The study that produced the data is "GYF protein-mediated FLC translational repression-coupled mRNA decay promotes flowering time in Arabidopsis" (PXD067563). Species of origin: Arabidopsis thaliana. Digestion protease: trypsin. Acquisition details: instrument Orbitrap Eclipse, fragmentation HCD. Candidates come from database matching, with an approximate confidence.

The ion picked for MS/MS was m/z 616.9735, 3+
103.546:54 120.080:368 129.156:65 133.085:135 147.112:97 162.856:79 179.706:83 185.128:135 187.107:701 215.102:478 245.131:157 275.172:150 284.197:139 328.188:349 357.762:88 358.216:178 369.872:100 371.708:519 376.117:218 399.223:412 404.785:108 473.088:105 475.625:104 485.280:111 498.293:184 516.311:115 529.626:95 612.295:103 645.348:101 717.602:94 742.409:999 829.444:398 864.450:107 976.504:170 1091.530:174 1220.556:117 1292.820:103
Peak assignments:
y1+	147.11
y3+	275.17
y5+	516.31
y6+	645.35
y7+	742.41
y7++	371.71
y8+	829.44
y9+	976.50
y10+	1091.53
y11+	1220.56
b2+	215.10
b3+	328.19
b4+	399.22
b5+	498.29
a2+	187.11
internal LA	185.13
internal VLA	284.20
internal MED	376.12
F immonium	120.08
Suggested sequence: DVLAVMEDFSPEQLGAK
Certainty: 0.99
PTMs: none; Mass error: +0.6 ppm; Intensity explained: 76%; Bonds covered: 13 of 16; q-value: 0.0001; Observed mass: 1847.899 Da